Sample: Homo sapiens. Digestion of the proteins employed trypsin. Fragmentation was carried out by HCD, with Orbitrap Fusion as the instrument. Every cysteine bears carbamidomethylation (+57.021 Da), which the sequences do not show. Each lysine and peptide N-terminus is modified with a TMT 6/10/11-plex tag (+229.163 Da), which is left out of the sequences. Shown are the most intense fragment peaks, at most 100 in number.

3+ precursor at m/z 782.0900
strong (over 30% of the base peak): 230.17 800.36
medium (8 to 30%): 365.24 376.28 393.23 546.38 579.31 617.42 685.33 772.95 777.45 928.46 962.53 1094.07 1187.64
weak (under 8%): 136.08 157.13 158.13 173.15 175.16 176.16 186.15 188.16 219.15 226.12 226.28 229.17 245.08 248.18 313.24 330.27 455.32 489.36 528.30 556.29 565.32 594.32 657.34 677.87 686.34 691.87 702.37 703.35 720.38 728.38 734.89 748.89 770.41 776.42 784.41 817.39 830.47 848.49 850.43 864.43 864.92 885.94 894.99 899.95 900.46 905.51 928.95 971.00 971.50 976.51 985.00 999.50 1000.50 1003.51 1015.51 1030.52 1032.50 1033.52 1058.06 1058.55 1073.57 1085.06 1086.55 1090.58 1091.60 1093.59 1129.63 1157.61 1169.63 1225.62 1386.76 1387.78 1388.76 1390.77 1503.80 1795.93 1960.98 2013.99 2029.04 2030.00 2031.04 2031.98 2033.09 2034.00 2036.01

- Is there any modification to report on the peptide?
  No modification to report.

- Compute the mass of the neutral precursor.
  Using (m/z − 1.00728) × 3, the mass is 2343.248 Da.

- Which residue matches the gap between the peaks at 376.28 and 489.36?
  The residue mass of leucine or isoleucine (L/I) is 113.08, which matches the gap of 113.08.

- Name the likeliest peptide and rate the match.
  YYEDKPQGGACAGLK
Assignment confidence: 0.99

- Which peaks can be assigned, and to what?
  imm(Y) (136.08); int. PQ (226.12); intact tag (230.17); int. ED (245.08); a1 (365.24); y1 (376.28); b1 (393.23); int. KP (455.32); y2 (489.36); a2 (528.30); y3 (546.38); b2 (556.29); b5++ (579.31); y10++ (594.32); y4 (617.42); a3 (657.34); b7++ (691.87); b8++ (720.38); b9++ (748.89); y11++ (772.95); p-NH3+++ (776.42); y5 (777.45); b10++ (784.41); b4 (800.36); y12++ (830.47); y6 (848.49); b11++ (864.43); y13++ (894.99); b12++ (899.95); y7 (905.51); y8 (962.53); y14++ (976.51); b14++ (985.00); y9-NH3 (1073.57); y9 (1090.58); a5 (1129.63); b5 (1157.61); y10 (1187.64)

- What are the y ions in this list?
  y1, y2, y3, y4, y5, y6, y7, y8, y9, y10, y11, y12, y13 and y14.